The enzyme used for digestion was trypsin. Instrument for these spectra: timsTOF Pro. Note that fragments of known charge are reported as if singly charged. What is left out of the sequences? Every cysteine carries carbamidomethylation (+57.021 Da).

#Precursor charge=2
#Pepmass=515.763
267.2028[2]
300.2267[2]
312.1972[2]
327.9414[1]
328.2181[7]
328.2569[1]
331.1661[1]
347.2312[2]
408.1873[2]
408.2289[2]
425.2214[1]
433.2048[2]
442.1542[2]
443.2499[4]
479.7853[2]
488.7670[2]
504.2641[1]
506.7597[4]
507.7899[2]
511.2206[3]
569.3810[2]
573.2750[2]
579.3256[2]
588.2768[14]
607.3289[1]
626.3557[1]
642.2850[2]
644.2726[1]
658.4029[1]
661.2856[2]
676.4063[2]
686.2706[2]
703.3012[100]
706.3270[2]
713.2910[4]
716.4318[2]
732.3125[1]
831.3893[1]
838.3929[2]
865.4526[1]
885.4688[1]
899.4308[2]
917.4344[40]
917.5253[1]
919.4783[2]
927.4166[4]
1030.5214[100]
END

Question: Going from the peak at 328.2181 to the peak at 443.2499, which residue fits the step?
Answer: A residue mass of 115.0269, that of aspartate (D), matches the observed gap of 115.0318.

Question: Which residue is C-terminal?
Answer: Arginine, R.

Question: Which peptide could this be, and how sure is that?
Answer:
1. LK[hydroxyisobutyryl]DYYSR (confidence 0.90)

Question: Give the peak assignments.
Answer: a2 300.2267, b2 328.2181, y3-NH3 408.1873, b3 443.2499, p-H2O++ 506.7597, y4 588.2768, y5-NH3 686.2706, y5 703.3012, b6-H2O 838.3929, y6-H2O 899.4308, y6 917.4344, p 1030.5214

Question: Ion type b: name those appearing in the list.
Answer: b2 and b3.